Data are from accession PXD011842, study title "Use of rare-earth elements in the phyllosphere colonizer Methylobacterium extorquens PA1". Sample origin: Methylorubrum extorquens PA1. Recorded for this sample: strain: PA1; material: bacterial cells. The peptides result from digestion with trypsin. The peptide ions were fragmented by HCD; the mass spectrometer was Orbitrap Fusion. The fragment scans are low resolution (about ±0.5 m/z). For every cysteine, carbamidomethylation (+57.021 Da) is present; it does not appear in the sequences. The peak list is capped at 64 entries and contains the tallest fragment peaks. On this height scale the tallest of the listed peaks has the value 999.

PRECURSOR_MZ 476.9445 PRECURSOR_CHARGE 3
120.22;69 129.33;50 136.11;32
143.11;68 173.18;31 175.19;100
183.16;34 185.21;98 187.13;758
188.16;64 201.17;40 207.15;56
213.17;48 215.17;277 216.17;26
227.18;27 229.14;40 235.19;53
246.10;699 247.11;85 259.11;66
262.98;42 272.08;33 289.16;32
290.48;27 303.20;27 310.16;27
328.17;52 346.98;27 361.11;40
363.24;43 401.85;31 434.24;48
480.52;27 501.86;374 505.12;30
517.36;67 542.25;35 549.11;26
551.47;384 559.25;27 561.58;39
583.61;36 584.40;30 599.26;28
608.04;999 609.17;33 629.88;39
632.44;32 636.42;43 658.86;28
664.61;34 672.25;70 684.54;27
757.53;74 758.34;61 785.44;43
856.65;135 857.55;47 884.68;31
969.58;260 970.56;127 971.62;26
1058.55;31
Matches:
#1 TLLVTVIGDRDAR	0.99
Chemical formula: C61H109N19O20 | Calculated monoisotopic mass: 1427.8096 Da | Precursor mass error: +1.4 ppm | Residues whose order the peaks leave open: T5-V6, I7-G8
Matched peaks: 608.04: y11²⁺, 187.13: a2, 246.10: y2, 551.47: y10²⁺, 501.86: y9²⁺, 215.17: b2, 175.19: y1, 517.36: y4, 328.17: b3, 785.44: y7-NH3, 361.11: y3, 229.14: y2-NH3, 664.61: y12²⁺, 632.44: y5, 401.85: y7²⁺